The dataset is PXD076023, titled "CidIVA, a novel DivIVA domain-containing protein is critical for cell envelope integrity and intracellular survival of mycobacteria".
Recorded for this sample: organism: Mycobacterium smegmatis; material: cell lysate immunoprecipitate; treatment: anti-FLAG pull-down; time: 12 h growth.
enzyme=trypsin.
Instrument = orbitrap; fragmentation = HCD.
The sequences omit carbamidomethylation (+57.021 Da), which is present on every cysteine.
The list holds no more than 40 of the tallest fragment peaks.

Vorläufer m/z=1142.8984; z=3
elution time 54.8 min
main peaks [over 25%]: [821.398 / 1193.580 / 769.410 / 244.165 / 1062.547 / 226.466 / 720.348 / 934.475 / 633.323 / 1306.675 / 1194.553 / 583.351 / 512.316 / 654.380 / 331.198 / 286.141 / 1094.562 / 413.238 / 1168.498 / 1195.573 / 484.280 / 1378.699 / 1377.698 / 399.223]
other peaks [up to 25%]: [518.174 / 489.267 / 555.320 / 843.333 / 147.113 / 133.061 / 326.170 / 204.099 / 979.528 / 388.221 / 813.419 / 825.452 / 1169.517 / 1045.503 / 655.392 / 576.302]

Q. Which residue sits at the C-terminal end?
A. It is lysine (K).

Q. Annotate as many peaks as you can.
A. y_1 147.11 | y_2 244.17 | y_3 331.20 | y_4 388.22 | y_5 489.27 | y_6 576.30 | y_7 633.32 | y_8 720.35 | y_9 821.40 | y_10 934.48 | y_11 1062.55 | y_12 1193.58 | y_13 1306.68 | y_14 1377.70 | b_3 286.14 | b_4 399.22 | b_5 512.32 | b_6 583.35 | b_7 654.38 | b_8 769.41 | b_10 979.53 | b_11 1094.56 | y_11-NH3 1045.50 | DPI internal 326.17 | ADLL internal 413.24 | y_14 M+1 1378.70

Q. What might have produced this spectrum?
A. VADLLAADPIDPVETGEDDLALMQLTSGSTGSPK (confidence 0.99)

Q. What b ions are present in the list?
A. b3, b4, b5, b6, b7, b8, b10 and b11.

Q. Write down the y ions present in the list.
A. y1, y2, y3, y4, y5, y6, y7, y8, y9, y10, y11, y12, y13 and y14.